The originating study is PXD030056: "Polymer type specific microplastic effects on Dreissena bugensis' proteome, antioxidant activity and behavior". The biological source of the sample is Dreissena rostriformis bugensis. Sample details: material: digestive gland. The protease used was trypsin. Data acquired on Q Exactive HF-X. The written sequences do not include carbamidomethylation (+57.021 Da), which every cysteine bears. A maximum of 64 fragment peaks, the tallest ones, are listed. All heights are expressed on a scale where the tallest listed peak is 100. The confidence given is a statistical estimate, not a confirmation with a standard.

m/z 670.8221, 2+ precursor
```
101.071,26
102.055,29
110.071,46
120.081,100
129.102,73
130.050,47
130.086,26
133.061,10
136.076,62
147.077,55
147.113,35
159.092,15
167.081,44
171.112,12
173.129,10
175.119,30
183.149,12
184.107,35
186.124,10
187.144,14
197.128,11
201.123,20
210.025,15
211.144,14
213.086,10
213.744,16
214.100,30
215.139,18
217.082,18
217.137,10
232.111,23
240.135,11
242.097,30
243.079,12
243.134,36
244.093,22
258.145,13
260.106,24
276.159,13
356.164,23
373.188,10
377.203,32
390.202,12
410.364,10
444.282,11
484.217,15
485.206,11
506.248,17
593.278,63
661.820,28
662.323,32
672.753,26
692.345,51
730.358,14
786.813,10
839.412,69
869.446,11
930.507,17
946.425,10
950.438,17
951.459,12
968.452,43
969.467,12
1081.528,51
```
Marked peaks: 147.113 -> y1 +K; 276.159 -> y2 +E; 377.203 -> y3 +T; 506.248 -> y4 +E; 593.278 -> y5 +S; 692.345 -> y6 +V; 839.412 -> y7 +F; 968.452 -> y8 +E; 1081.528 -> y9 +L; 260.106 -> b2 +QM; 373.188 -> b3 +L; 129.102 -> y1-18; 130.086 -> y1-17; 258.145 -> y2-18; 950.438 -> y8-18; 242.097 -> b2-18; 243.079 -> b2-17; 356.164 -> b3-17; 484.217 -> b4-18; 485.206 -> b4-17; 730.358 -> b6-18; 946.425 -> b8-18; 101.071 -> a1; 232.111 -> a2; 661.820 -> parent-18^2; 662.323 -> parent-17^2; 215.139 -> int(LE-28); 217.082 -> int(SE); 243.134 -> int(LE); 390.202 -> int(LEF); 102.055 -> Imm-E; 120.081 -> Imm-F
Rank 1: QMLEFVSETEK, secure
Modified residues: none; Mass error: -2.5 ppm; Explained intensity: 59%; Backbone bonds with an ion: 9 of 10; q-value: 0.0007